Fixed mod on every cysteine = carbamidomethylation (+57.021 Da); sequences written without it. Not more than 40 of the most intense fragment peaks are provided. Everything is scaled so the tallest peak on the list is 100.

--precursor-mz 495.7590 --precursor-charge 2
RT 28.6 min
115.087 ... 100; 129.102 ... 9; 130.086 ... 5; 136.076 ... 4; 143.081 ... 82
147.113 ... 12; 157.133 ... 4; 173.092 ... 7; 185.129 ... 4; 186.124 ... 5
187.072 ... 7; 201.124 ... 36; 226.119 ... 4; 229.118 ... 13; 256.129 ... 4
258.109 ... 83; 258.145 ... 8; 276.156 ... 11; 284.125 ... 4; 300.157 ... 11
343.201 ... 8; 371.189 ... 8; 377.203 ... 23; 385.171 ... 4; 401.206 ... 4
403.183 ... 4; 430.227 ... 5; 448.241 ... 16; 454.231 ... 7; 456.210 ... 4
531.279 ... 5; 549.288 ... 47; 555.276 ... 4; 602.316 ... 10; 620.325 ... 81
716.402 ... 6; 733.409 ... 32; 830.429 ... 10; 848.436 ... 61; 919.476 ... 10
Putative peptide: AADLATATEK
Posterior probability: 99%
Competing matches: none
PTMs: none; Elemental formula: C41H71N11O17; Theoretical neutral mass: 989.5029 Da; Backbone bonds with an ion: 9 of 9; Taxon: Ramazzottius varieornatus; Observed mass: 989.503 Da; Residues the ladder does not order: none
Identified fragments: 115.087 a2, 129.102 y1-H2O, 130.086 y1-NH3, 143.081 b2, 147.113 y1, 157.133 internal-LA-CO, 173.092 internal-AT, 185.129 internal-LA, 187.072 internal-AD, 201.124 internal-DL-CO, 229.118 internal-DL, 258.109 b3, 258.145 y2-H2O, 276.156 y2, 300.157 internal-ADL, 343.201 a4, 371.189 b4, 377.203 y3, 401.206 internal-DLAT, 403.183 internal-TATE, 430.227 y4-H2O, 448.241 y4, 531.279 y5-H2O, 549.288 y5, 602.316 y6-H2O, 620.325 y6, 733.409 y7, 830.429 y8-H2O, 848.436 y8, 919.476 y9

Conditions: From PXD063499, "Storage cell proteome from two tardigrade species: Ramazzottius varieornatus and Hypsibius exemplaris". Species listed for the study: Ramazzottius varieornatus and Hypsibius exemplaris. Conditions of this sample: material: storage cells; treatment: starved 48 h. Enzymatic digestion was performed using trypsin. Fragmentation was carried out by HCD, with Orbitrap Exploris 480 as the instrument.